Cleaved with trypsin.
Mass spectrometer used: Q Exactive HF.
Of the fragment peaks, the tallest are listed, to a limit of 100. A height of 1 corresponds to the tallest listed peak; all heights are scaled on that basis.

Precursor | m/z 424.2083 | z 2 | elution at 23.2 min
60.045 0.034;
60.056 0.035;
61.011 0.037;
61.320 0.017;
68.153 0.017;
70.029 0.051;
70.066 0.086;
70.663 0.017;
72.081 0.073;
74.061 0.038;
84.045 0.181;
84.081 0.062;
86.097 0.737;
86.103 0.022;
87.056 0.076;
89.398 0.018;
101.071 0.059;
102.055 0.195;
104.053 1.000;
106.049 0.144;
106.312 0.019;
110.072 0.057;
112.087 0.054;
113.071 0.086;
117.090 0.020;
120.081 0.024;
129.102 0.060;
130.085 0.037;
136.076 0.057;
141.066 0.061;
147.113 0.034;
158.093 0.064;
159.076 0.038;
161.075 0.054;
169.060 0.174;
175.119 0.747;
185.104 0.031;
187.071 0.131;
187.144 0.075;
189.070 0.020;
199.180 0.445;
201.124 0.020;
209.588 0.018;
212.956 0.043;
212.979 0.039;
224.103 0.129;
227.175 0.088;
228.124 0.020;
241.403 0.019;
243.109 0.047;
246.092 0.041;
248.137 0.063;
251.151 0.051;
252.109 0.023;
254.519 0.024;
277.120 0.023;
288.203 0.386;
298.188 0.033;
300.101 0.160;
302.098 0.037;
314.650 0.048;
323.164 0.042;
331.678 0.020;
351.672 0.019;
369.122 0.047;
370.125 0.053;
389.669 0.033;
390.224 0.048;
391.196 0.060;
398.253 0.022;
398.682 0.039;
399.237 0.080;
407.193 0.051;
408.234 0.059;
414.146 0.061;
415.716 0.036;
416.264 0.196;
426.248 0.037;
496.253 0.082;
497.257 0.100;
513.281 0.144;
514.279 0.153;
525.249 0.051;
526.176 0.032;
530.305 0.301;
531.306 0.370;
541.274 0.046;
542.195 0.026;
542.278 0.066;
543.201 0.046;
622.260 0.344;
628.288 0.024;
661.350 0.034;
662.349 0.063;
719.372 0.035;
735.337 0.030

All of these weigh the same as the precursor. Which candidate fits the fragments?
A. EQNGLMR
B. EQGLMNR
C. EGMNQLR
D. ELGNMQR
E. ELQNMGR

Final answer: C, EGMNQLR.

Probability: 98%
Matched peaks:
  175.119 y1
  288.203 y2
  416.264 y3
  530.305 y4
  661.350 y5
  187.071 b2
  158.093 y1-NH3
  398.253 y3-H2O
  399.237 y3-NH3
  513.281 y4-NH3
  169.060 b2-H2O
  300.101 b3-H2O
  414.146 b4-H2O
  102.055 a1
  159.076 a2
  161.075 int. GM-CO
  189.070 int. GM
  243.109 int. NQ
  246.092 int. MN
  84.045 imm(E-H2O)
  86.097 imm(L/I)
  87.056 imm(N)
  101.071 imm(Q)
  104.053 imm(M)
  112.087 imm(R-NH3)